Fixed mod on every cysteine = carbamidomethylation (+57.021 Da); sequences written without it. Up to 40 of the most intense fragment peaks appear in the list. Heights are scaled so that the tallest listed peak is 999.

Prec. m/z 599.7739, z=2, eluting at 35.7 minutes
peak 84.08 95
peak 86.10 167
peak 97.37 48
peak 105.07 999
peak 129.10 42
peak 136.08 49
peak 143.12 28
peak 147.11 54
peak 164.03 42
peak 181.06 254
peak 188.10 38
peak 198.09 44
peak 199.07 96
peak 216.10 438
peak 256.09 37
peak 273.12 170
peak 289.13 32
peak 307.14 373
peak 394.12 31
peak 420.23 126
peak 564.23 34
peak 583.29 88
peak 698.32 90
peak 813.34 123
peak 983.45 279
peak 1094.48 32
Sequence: SQGLDDYICK, high, 99%
Modified residues: only the fixed ones
Molecular formula: C50H79N13O19S
Theoretical neutral mass: 1197.5336 Da
Backbone bonds with an ion: 8 of 9
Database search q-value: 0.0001
Order taken from the database: S1-Q2
Peak labels: 84.08 imm K-NH3, 86.10 imm L/I, 129.10 y1-H2O+, 136.08 imm Y, 147.11 y1+, 188.10 a2+, 198.09 b2-H2O+, 199.07 b2-NH3+, 216.10 b2+, 256.09 b3-NH3+, 273.12 b3+, 289.13 y2-H2O+, 307.14 y2+, 394.12 int. DDY, 420.23 y3+, 583.29 y4+, 698.32 y5+, 813.34 y6+, 983.45 y8+, 1094.48 y9-NH3+

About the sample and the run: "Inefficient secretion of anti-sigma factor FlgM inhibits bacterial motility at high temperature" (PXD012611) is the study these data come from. Derived from Escherichia coli. Sample conditions: run type: fraction series; material: cells; pool: peptides of all growth temperatures (37°C and 42°C); extract: high pH reversed-phase peptide fraction. Enzyme: trypsin. Instrument | Q Exactive.